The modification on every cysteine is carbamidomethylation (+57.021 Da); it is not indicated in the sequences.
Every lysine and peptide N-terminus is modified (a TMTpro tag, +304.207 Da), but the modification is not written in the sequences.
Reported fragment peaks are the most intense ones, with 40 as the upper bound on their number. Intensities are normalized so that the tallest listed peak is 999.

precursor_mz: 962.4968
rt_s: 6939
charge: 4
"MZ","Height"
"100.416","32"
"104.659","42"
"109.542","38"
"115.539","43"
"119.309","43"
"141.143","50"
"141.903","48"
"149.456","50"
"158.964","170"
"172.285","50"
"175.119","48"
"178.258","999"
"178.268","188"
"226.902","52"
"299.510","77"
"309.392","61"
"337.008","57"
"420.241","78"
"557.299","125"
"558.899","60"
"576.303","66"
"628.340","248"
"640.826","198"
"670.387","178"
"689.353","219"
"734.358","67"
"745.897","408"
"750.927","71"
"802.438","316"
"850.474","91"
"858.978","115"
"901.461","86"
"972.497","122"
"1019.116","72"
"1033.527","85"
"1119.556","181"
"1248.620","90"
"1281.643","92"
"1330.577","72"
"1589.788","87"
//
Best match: DHLPTPGEEPLILMCGPPPMIQFACLPNLER
Confidence in the match: 90%
Other candidates: none close
Chemical formula: C165[13C]7H273N41[15N]2O48S4
Monoisotopic mass: 3845.9302 Da
Mass error: +7.3 ppm
Intensity explained: 48%
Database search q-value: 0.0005
From protein: NADH-cytochrome b5 reductase 3 (Cyb5r3, Q9DCN2)
Residues: 260-290
Protein's organism: Mus musculus
Precursor neutral mass: 3845.958 Da
Peak labels:
175.119 y1
420.241 b1
557.299 b2
576.303 b8²⁺
628.340 y5
640.826 b9²⁺
670.387 b3
689.353 b10²⁺
745.897 b11²⁺
802.438 b12²⁺
850.474 b5-H2O
858.978 b13²⁺
901.461 y7
972.497 y8
1119.556 y9

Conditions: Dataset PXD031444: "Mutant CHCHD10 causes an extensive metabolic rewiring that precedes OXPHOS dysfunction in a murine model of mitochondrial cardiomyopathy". Species sampled: Mus musculus. Sample details: material: heart. Digestion: trypsin. Spectra from Orbitrap Fusion Lumos, fragmentation method HCD.